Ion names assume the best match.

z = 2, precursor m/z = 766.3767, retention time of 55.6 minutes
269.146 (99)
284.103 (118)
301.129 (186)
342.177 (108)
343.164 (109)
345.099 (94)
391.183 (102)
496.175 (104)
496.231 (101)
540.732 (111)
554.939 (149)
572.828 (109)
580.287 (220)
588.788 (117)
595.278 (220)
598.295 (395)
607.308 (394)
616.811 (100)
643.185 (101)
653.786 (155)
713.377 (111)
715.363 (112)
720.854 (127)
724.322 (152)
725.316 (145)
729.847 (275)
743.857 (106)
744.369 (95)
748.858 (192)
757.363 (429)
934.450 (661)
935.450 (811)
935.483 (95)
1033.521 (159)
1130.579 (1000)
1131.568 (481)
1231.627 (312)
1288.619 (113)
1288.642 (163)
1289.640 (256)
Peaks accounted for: 391.18 -> y3 +EDK; 595.28 -> y5 +GF; 724.32 -> y6 +E; 934.45 -> y8 +PL; 1033.52 -> y9 +V; 1130.58 -> y10 +P; 1231.63 -> y11 +T; 1288.64 -> y12 +G; 301.13 -> b2 +[Carbamidomethyl]-WG; 598.30 -> b5 +TPV; 607.31 -> y11-H2O^2; 580.29 -> b5-H2O; 757.36 -> precursor-H2O^2; 1289.64 -> y12 iso1
Leading candidate: [Carbamidomethyl]-WGTPVPLEGFEDK, 0.85
Elemental formula: C71H102N16O22 | Precursor error: +2.2 ppm | Matched intensity: 52% | Bonds covered: 8 of 12 | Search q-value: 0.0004 | From protein: Methionine--tRNA ligase, cytoplasmic (MARS1, P56192) | Protein's organism: Homo sapiens

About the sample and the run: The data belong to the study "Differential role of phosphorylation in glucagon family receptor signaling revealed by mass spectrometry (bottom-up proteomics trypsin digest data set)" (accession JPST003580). The specimen is from Homo sapiens. Experimental condition: strain: FreeStyle 293-F; material: cells; treatment: glucagon (1-29); dose: 1 µM; time: 10 min. Cleavage enzyme: trypsin.